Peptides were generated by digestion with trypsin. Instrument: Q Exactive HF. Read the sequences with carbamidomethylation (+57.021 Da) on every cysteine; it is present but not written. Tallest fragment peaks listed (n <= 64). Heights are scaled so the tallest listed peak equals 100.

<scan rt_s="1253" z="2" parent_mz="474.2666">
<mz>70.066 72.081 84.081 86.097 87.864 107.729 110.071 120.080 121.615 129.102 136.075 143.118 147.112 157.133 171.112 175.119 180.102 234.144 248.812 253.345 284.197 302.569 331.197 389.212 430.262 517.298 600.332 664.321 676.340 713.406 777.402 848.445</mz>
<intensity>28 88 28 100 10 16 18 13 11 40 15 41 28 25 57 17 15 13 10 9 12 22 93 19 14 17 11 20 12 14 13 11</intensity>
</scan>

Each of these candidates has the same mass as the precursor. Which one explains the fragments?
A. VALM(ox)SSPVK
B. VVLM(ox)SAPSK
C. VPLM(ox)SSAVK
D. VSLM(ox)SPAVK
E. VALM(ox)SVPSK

Best fit: E
Matched b and y ions per candidate: 9 for A, 4 for B, 2 for C, 2 for D and 11 for E.

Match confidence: 0.99
Assignments: {"86.097": "immonium L/I", "331.197": "y3", "72.081": "immonium V", "171.112": "b2", "143.118": "a2", "129.102": "y1-H2O", "70.066": "immonium P", "84.081": "immonium K-NH3", "147.112": "y1", "664.321": "y6", "389.212": "y7²⁺", "517.298": "y5", "430.262": "y4", "234.144": "y2", "777.402": "y7", "284.197": "b3", "600.332": "y6-CH4SO", "848.445": "y8"}